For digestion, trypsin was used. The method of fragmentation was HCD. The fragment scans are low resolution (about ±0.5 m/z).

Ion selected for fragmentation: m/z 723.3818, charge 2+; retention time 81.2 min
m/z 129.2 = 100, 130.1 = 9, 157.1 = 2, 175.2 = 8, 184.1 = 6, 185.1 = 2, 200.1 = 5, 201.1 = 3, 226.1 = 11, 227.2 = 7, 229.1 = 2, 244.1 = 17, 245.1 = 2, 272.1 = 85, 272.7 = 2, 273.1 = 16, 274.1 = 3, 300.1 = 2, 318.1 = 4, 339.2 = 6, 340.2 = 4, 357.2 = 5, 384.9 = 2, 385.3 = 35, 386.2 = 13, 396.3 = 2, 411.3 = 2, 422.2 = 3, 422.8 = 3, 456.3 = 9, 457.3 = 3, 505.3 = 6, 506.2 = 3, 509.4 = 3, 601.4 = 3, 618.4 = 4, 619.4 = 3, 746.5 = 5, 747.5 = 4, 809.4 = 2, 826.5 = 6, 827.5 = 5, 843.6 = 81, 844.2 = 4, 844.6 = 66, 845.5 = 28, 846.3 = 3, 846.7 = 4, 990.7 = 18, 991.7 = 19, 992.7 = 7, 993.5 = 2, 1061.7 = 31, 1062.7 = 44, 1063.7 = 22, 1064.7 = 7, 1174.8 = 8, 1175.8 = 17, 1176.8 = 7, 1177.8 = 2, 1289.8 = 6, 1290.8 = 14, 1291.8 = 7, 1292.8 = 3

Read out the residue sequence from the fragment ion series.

The precursor has m/z 723.3818 and charge 2+, which gives a neutral mass of 1444.749 Da.

From a start of water plus a proton (19.018), the y ions read from the C-terminal end:
y1 175.2: +156.2 = R
y ion 505.3: +330.1 = a stretch that the mass alone does not identify
y ion 618.4: +113.1 = L/I
y ion 746.5: +128.1 = K/Q
y ion 843.6: +97.1 = P
y ion 990.7: +147.1 = F
y ion 1061.7: +71.0 = A
y ion 1174.8: +113.1 = L/I
y ion 1289.8: +115.0 = D
From the end of the y ladder to the whole peptide (MH+): 156.0 = V with the terminal +57.02

Take a proton (1.007) as the start and read the b series from the N-terminus:
b2 272.1: +271.1 = a gap consistent with D + R
b3 385.3: +113.2 = L/I
b4 456.3: +71.0 = A

Together the steps give (+57.02)-VDLAFP(K/Q)L<gap 330.1>R, with each open stretch written as its mass. Read L as L or I.

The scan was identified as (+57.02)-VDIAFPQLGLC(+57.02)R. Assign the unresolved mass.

330.1: GLC(+57.02), 330.136 by calculation
Its calculated mass is 1444.750 Da, and the precursor gives 1444.749.

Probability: 85%
Annotated peaks: [(175.2, "y1"), (505.3, "y4"), (618.4, "y5"), (746.5, "y6"), (843.6, "y7"), (990.7, "y8"), (1061.7, "y9"), (1174.8, "y10"), (1289.8, "y11"), (272.1, "b2"), (385.3, "b3"), (456.3, "b4"), (318.1, "y2-NH3"), (601.4, "y5-NH3"), (826.5, "y7-NH3"), (129.2, "a1"), (244.1, "a2"), (357.2, "a3"), (386.2, "b3 M+1"), (457.3, "b4 M+1")]